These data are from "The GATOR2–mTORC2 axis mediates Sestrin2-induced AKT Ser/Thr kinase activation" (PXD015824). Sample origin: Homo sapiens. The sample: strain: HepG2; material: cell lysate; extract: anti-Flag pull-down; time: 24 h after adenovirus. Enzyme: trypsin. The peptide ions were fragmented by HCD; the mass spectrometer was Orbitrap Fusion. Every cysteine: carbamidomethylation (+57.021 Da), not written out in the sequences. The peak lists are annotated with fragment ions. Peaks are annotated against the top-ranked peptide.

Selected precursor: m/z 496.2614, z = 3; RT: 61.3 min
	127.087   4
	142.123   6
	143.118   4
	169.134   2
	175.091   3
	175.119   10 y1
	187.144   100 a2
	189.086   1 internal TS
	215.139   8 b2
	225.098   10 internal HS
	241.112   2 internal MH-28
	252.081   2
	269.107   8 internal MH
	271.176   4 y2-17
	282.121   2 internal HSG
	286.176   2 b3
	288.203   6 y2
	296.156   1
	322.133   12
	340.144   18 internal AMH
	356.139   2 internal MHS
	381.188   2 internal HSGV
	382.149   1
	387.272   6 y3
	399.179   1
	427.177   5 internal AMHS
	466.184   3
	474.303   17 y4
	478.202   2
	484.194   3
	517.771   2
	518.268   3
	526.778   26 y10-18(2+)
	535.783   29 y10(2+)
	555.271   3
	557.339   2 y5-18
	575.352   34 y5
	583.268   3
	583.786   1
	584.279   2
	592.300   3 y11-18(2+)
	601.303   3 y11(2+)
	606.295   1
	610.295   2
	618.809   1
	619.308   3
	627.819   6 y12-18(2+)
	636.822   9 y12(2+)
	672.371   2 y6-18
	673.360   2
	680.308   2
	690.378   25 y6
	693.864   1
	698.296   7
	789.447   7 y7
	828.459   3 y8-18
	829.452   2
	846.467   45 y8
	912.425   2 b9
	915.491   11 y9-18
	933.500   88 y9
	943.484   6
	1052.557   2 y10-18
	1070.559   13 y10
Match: TIAMHSGVDTSVLR (99%)
Matched intensity: 85%
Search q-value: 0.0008
Residues whose order the peaks leave open: T1-I2